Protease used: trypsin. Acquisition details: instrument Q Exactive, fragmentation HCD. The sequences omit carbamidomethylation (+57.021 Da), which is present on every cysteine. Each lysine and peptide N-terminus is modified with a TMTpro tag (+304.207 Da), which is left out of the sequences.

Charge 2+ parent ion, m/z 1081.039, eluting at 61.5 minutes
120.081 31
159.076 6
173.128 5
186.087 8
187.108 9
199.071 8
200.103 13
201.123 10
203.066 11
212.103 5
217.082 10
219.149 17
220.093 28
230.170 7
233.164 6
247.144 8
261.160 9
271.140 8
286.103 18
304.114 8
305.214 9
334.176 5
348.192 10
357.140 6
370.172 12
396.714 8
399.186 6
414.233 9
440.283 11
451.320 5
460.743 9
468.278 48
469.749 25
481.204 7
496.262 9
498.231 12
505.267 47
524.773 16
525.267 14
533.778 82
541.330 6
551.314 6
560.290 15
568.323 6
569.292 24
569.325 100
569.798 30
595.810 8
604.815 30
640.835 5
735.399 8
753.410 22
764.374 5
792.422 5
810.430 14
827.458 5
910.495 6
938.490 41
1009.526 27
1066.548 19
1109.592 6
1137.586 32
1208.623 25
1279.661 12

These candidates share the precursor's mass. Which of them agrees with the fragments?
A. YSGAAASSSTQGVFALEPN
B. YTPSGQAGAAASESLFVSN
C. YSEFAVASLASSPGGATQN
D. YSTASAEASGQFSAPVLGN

B fits best.

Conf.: 99%
Annotated peaks: imm(F) 120.08, int(AS) 159.08, int(SL-CO) 173.13, int(GQ) 186.09, int(VS) 187.11, int(SE-H2O) 199.07, int(QA) 200.10, int(SL) 201.12, y2-NH3 203.07, int(SE) 217.08, int(FV-CO) 219.15, y2 220.09, int(LF-CO) 233.16, int(FV) 247.14, int(LF) 261.16, int(AGAA) 271.14, int(SES-H2O) 286.10, int(SES) 304.11, cleaved tag 305.21, int(FVS) 334.18, int(SLF) 348.19, int(PSGQ) 370.17, a1 440.28, b1 468.28, int(PSGQAG) 498.23, a2 541.33, b2-H2O 551.31, b2 569.33, b4-H2O 735.40, b4 753.41, b5-H2O 792.42, b5 810.43, a6 910.50, b6 938.49, b7 1009.53, b8 1066.55, a9 1109.59, b9 1137.59, b10 1208.62, b11 1279.66